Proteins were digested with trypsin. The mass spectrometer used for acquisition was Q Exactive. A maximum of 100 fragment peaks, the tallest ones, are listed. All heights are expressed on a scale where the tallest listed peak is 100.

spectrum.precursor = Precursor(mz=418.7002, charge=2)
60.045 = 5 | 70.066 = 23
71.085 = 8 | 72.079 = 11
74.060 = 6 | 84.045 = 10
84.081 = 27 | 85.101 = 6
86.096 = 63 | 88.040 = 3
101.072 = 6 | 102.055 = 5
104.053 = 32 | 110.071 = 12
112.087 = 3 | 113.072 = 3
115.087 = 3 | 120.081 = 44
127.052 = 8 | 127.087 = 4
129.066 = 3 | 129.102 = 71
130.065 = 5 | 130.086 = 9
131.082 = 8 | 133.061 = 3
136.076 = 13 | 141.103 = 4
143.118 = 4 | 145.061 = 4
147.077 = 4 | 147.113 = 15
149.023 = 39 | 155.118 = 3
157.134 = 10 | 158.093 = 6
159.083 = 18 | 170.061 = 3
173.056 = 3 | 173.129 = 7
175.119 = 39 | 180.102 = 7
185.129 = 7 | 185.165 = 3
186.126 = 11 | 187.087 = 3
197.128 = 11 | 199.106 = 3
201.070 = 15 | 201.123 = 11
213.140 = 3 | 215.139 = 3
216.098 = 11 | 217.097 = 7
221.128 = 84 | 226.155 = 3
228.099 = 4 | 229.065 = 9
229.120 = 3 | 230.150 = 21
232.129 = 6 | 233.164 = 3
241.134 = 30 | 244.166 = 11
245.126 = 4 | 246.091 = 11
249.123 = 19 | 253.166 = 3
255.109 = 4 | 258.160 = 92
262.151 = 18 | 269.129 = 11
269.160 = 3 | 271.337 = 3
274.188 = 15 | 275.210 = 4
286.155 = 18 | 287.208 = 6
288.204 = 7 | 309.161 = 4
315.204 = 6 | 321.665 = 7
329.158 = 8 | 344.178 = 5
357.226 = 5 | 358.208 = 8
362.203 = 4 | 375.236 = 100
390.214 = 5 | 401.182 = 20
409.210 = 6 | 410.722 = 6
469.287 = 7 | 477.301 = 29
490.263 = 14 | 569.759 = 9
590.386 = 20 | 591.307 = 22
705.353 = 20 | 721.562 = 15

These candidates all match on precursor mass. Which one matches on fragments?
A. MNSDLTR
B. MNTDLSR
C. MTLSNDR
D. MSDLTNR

B
The counts of b and y ions that match are 4 for A, 7 for B, 2 for C and 3 for D.

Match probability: 99%
Interpreted peaks:
175.12 y1
262.15 y2
375.24 y3
490.26 y4
591.31 y5
705.35 y6
246.09 b2
158.09 y1-NH3
245.13 y2-NH3
357.23 y3-H2O
358.21 y3-NH3
344.18 y6-H2O^2
229.07 b2-NH3
60.05 Imm-S
74.06 Imm-T
86.10 Imm-L/I
88.04 Imm-D
104.05 Imm-M
112.09 Imm-R-NH3